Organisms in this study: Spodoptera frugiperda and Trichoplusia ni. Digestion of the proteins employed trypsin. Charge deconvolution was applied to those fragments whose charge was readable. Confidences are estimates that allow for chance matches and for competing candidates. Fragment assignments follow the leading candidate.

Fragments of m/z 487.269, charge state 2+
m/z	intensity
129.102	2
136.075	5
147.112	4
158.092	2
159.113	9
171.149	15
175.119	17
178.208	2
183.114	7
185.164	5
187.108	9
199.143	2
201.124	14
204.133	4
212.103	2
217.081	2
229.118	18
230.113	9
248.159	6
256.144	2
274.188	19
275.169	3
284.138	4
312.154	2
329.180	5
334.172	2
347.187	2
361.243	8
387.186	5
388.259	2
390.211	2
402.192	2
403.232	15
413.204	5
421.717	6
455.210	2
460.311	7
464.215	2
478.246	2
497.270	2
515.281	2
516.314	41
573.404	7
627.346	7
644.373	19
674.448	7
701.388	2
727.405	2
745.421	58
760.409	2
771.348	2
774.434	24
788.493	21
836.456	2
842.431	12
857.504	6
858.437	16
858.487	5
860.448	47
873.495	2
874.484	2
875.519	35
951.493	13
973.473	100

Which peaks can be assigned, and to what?
y1 (175.119) | y2 (274.188) | y3 (403.232) | y4 (516.314) | y5 (644.373) | y6 (745.421) | y7 (860.448) | b2 (229.118) | y1-NH3 (158.092) | y5-NH3 (627.346) | y6-H2O (727.405) | y7-H2O (842.431) | y7-H2O^2+ (421.717) | b3-H2O (312.154) | a2 (201.124) | internal TQ-H2O (212.103) | internal DT (217.081) | internal TQ (230.113)

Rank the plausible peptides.
LDTQIEVR (99%)

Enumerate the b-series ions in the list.
b2.

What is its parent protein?
BRISC complex subunit FAM175B-like (LOC113497959, A0A7E5VZ35, Trichoplusia ni), residues 54 to 61.